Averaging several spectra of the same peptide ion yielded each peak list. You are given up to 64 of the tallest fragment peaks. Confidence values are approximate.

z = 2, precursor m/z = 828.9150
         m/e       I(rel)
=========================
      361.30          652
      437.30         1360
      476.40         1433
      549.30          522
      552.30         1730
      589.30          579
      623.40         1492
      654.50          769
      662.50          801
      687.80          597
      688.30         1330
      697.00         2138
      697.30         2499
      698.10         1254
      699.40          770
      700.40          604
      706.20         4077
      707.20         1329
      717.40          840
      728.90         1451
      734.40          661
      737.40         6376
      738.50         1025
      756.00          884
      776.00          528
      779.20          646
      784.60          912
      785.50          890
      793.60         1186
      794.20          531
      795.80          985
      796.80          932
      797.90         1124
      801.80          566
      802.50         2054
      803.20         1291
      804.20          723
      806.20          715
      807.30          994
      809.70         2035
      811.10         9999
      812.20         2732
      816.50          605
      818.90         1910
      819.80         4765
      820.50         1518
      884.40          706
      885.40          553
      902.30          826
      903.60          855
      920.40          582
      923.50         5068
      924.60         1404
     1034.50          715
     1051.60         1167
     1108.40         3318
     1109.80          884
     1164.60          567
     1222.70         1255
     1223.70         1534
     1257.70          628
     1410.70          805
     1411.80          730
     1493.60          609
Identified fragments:
- y3, 361.30
- y4, 476.40
- b5, 549.30
- b6-17, 589.30
- y5, 623.40
- y12(2+), 662.50
- y13-18(2+), 697.00
- y13(2+), 706.20
- b7-17, 717.40
- b7, 734.40
- y6, 737.40
- y6 M+1, 738.50
- p-18(2+), 819.80
- b9, 920.40
- y8, 923.50
- y8 M+1, 924.60
- y9, 1051.60
- y10, 1108.40
- b11-17, 1164.60
- y11, 1222.70
- y13, 1410.70
- y13 M+1, 1411.80
- b14-17, 1493.60
Proposed sequence: VFSTNGQSVNFDTIK (99%)
Formula: C73H113N19O25
Monoisotopic mass: 1655.8155 Da
Intensity explained: 43%
Bonds covered: 10 of 14
Protein match: Pulmonary surfactant-associated protein A (Sftpa1, P08427)
Protein positions: 138-152
Organism: Rattus norvegicus
Residues the ladder does not order: V1-F2, S8-V9, T13-K15

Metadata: The sample was taken from Rattus norvegicus. The experiment used CID for fragmentation. Fragment masses are of low resolution, good to about 0.5 m/z.